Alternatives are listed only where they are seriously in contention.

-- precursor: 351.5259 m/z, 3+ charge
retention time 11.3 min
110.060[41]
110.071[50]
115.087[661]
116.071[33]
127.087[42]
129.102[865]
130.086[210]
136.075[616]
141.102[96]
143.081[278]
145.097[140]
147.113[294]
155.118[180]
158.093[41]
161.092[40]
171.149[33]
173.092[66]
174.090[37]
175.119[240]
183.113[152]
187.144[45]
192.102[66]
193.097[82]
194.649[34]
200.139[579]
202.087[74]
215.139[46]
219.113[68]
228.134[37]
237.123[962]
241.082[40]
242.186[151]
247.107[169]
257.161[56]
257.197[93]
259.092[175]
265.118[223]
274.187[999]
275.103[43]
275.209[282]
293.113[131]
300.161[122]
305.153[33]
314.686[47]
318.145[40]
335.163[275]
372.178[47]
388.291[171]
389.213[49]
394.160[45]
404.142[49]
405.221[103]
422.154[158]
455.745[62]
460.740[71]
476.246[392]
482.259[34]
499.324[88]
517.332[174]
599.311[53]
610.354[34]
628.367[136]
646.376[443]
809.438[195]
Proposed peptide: AATYEEIKK
P(correct): 0.99
Modified residues: none
Calculated mass: 1051.5550 Da
Precursor error: +0.8 ppm
Matched intensity: 45%
Bond coverage: 7 of 8
Measured neutral mass: 1051.556 Da
Stretches of unproven order: none
Peak assignments: 147.113 y1 | 275.209 y2 | 388.291 y3 | 194.649 y3^2 | 517.332 y4 | 646.376 y5 | 809.438 y6 | 405.221 y6^2 | 455.745 y7^2 | 143.081 b2 | 129.102 y1-H2O | 130.086 y1-NH3 | 257.197 y2-H2O | 499.324 y4-H2O | 628.367 y5-H2O | 314.686 y5-H2O^2 | 482.259 y8-H2O^2 | 115.087 a2 | 372.178 internal EEI | 394.160 internal TYE | 404.142 internal YEE-H2O | 422.154 internal YEE | 136.075 imm(Y)

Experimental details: The proteins had been digested by trypsin. Instrument used: Q Exactive. Fragmentation used: HCD.